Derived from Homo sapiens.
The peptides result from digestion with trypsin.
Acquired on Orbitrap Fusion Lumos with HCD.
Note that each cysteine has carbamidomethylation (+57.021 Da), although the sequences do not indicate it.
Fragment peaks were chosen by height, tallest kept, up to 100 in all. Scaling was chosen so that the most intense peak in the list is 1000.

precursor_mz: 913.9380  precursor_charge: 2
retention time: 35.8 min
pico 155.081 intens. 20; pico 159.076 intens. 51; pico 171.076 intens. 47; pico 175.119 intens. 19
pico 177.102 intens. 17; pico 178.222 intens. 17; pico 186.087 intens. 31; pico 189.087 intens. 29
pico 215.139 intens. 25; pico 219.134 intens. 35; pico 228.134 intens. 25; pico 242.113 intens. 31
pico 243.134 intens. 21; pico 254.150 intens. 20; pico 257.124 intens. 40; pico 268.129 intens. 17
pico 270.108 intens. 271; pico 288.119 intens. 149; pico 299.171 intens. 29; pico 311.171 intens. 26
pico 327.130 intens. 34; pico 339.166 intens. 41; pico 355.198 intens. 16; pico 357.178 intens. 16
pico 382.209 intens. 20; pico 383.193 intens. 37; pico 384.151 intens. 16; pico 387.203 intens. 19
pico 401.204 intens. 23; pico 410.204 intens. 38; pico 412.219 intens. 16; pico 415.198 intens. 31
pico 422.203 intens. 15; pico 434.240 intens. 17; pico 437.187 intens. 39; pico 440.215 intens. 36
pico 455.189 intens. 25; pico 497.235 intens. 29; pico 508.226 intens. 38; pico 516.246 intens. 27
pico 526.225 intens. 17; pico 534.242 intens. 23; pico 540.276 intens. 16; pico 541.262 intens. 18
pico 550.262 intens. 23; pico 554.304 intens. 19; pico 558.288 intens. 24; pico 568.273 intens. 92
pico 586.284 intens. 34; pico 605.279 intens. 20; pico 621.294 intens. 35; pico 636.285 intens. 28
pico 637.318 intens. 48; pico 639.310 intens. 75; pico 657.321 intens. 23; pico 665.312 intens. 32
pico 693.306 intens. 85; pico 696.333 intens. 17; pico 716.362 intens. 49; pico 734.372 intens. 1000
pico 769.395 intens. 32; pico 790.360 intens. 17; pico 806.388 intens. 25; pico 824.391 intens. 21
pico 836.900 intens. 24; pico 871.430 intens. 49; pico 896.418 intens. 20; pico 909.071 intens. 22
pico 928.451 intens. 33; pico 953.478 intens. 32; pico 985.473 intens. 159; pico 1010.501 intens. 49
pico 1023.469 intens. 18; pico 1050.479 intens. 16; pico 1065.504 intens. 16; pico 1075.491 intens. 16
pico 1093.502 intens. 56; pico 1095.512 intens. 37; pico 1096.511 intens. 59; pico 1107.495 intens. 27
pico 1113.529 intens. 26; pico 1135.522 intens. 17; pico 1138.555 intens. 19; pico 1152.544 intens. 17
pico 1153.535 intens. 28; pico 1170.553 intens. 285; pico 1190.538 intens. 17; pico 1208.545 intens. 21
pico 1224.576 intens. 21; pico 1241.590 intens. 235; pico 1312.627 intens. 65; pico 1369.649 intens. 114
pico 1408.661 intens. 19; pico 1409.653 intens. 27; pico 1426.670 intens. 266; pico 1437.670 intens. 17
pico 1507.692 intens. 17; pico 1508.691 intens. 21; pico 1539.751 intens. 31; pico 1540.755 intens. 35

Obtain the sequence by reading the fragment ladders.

The neutral mass of the precursor (m/z 913.9380, 2+) is 1825.861 Da.

y ions, from the C-terminus, starting at water plus a proton (19.018):
y2 219.134: +200.116 = a mass that would fit L/I + S, or T + V
y 637.318: +418.184 = an open gap
y 734.372: +97.054 = P
y 871.430: +137.058 = H
y 928.451: +57.021 = G
y 985.473: +57.022 = G
y 1113.529: +128.056 = Q
y 1170.553: +57.024 = G
y 1241.590: +71.037 = A
y 1312.627: +71.037 = A
y 1369.649: +57.022 = G
y 1426.670: +57.021 = G
y 1539.751: +113.081 = L/I
Gap from the last y ion to MH+: 287.12 = a mass that would fit T + W

b ions, from the N-terminus, starting at a proton (1.007):
b2 159.076: +158.069 = a mass that would fit A + S, or G + T
b3 288.119: +129.043 = E
b4 401.204: +113.085 = L/I
b 586.284: +185.080 = a mass that would fit A + N, or G + Q
b 657.321: +71.037 = A
b 1093.502: +436.181 = an open gap
b 1507.692: +414.190 = an open gap
Difference between MH+ less water and the last b ion: 301.17 = an open gap

Between the cleavages of b 1507.692 and y 637.318, by the precursor mass: 317.13 = a mass that would fit M + W
Between the cleavages of b 1507.692 and y 219.134, by the precursor mass: 101.05 = T

Putting the steps together: {158.069}ELGGAAGQGGHP{317.13}T{200.116}. This is not a full sequence. L stands for leucine or isoleucine, which have the same mass.

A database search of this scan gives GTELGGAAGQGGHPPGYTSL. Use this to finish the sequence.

158.069 = GT (calculated 158.069)
317.13 = PGY (calculated 317.138)
200.116 = SL (calculated 200.116)
Total: 1825.859 Da calculated, 1825.861 Da from the precursor.

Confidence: very high
Fragment annotation:
y2+ +SL	219.134
y6+	637.318
y7+ +P	734.372
y8+ +H	871.430
y9+ +G	928.451
y10+ +G	985.473
y11+ +Q	1113.529
y12+ +G	1170.553
y13+ +A	1241.590
y13++	621.294
y14+ +A	1312.627
y15+ +G	1369.649
y16+ +G	1426.670
y17+ +L	1539.751
b2+ +GT	159.076
b3+ +E	288.119
b4+ +L	401.204
b7+ +GGA	586.284
b8+ +A	657.321
b13+	1093.502
b17+	1507.692
y7-H2O+	716.362
y11-H2O+	1095.512
y11-NH3+	1096.511
y12-H2O+	1152.544
y12-NH3+	1153.535
y16-H2O+	1408.661
y16-NH3+	1409.653
b3-H2O+	270.108
b4-H2O+	383.193
b5-H2O+	440.215
b6-H2O+	497.235
b7-H2O+	568.273
b8-H2O+	639.310
b9-H2O+	696.333
b10-H2O+	824.391
b13-H2O+	1075.491
a7+	558.288
a13+	1065.504
int. PG	155.081
int. TS-H2O	171.076
int. GQ	186.087
int. TS	189.087
int. EL-CO	215.139
int. LGG	228.134
int. EL	243.134
int. AGQ	257.124
int. LGGA	299.171
int. ELGG	357.178
int. PPGY	415.198
int. PPGYT	516.246
b17+ iso1	1508.691
y17+ iso1	1540.755